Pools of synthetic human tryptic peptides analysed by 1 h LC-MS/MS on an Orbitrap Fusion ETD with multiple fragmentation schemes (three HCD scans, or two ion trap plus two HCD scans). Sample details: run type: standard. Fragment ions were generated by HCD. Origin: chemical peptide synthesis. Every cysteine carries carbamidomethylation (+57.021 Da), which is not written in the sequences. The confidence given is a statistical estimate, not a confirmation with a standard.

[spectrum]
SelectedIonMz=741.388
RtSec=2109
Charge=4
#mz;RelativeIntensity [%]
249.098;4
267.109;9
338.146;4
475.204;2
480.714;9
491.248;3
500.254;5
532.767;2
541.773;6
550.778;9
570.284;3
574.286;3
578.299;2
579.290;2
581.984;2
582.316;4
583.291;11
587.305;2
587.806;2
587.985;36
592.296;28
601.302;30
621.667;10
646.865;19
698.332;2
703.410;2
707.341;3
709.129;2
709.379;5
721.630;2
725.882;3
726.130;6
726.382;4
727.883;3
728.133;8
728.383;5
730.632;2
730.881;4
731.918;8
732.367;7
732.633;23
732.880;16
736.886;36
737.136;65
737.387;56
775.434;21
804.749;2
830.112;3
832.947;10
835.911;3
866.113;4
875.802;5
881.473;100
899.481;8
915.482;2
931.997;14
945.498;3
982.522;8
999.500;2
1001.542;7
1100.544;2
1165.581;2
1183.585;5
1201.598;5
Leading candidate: EHAHKGPELTTPDSGLPRPPNPALAGFR - 0.90
Mods: none | Calculated monoisotopic mass: 2961.5209 Da | Share of listed intensity explained: 79%
Assignments: {"b2-H2O": 249.10, "b2": 267.11, "b3": 338.15, "b4": 475.20, "b9-H2O²⁺": 491.25, "b9²⁺": 500.25, "b10-H2O²⁺": 541.77, "b10²⁺": 550.78, "y17³⁺": 587.99, "b11-H2O²⁺": 592.30, "b11²⁺": 601.30, "y18³⁺": 621.67, "y12²⁺": 646.87, "b13-H2O²⁺": 698.33, "y13²⁺": 703.41, "b13²⁺": 707.34, "y27⁴⁺": 709.13, "y27⁴⁺+i": 709.38, "y14²⁺": 731.92, "prec-H2O⁴⁺": 736.89, "prec-NH3⁴⁺": 737.14, "prec-NH3⁴⁺+i": 737.39, "y15²⁺": 775.43, "y24³⁺": 830.11, "y16²⁺": 832.95, "b16²⁺": 835.91, "y25³⁺": 875.80, "y17²⁺": 881.47, "y26³⁺": 899.48, "y18²⁺": 932.00, "y19²⁺": 982.52, "b9": 999.50, "b10": 1100.54, "b11-H2O": 1183.59, "b11": 1201.60}